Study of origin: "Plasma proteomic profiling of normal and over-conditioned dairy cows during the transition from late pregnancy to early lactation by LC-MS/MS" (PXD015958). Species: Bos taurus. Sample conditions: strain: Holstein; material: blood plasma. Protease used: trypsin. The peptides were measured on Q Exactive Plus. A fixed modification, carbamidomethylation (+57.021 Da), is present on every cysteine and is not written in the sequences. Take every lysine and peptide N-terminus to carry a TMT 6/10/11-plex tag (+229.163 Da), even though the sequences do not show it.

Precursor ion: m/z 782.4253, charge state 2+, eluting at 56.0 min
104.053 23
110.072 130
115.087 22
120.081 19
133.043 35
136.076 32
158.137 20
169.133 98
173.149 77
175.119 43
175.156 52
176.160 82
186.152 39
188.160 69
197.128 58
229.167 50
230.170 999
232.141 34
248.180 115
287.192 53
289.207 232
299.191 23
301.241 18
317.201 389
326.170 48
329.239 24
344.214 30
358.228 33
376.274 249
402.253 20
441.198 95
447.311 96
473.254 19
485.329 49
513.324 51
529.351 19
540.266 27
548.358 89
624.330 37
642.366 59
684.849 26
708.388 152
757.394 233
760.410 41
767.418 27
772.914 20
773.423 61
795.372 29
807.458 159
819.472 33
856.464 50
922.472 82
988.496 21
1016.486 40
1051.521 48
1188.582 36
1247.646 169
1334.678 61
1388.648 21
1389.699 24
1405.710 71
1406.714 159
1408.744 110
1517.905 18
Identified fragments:
376.274  y1
447.311  y2
548.358  y3
708.388  y4
807.458  y5
922.472  y6
1051.521  y7
1247.646  y9
624.330  y9(2+)
317.201  b1
513.324  b3
642.366  b4
757.394  b5
856.464  b6
1016.486  b7
1188.582  b9
289.207  a1
485.329  a3
988.496  a7
773.423  p-18(2+)
169.133  int(PV-28)
197.128  int(PV)
326.170  int(PVE)
441.198  int(PVED)
540.266  int(PVEDV)
133.043  immonium C(cam)
230.170  intact tag
Assignment: SPVEDVCTAK
Match confidence: firm
Formula: C61[13C]8H116N14[15N]2O22S
Theoretical neutral mass: 1562.8380 Da
Explained intensity: 68%
Cleavages seen: 8 of 9
From protein: Antithrombin-III (SERPINC1, P41361)
Position in protein: 35-44
Protein's organism: Bos taurus
Precursor neutral mass: 1562.836 Da